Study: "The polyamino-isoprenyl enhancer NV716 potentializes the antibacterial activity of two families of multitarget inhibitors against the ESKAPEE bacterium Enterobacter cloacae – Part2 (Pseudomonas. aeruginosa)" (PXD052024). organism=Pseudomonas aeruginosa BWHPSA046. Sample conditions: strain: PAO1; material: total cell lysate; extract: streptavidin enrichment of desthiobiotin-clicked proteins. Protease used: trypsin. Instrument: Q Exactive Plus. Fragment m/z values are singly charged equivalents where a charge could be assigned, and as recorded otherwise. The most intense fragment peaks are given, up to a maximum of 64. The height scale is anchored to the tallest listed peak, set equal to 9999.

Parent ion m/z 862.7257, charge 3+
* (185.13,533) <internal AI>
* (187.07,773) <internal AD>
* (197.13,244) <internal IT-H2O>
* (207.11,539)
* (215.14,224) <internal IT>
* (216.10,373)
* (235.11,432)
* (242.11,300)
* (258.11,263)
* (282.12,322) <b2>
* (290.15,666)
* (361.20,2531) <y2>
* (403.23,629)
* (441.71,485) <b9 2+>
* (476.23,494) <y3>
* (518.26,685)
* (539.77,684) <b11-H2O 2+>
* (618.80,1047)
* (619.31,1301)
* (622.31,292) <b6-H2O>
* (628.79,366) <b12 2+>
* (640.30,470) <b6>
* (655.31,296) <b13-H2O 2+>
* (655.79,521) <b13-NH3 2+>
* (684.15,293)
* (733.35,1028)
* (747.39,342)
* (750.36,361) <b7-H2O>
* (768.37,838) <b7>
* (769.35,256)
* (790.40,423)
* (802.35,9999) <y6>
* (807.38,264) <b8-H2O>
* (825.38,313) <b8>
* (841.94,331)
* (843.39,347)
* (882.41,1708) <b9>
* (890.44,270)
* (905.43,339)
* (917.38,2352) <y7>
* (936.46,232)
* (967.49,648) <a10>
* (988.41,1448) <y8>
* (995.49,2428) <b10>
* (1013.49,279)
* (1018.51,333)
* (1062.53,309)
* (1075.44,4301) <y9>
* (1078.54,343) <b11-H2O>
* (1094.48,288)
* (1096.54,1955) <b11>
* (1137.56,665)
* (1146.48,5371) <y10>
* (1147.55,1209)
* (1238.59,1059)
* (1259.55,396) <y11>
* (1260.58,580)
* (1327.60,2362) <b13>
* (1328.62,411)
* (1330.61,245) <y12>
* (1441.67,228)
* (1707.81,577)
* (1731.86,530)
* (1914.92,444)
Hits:
1. SH(cam)TVSAQGGITC(cam)AIASADPNDDWR: tentative
2. (cam)-SHTVSAQGGITC(cam)AIASADPNDDWR: doubtful
Localization is not certain.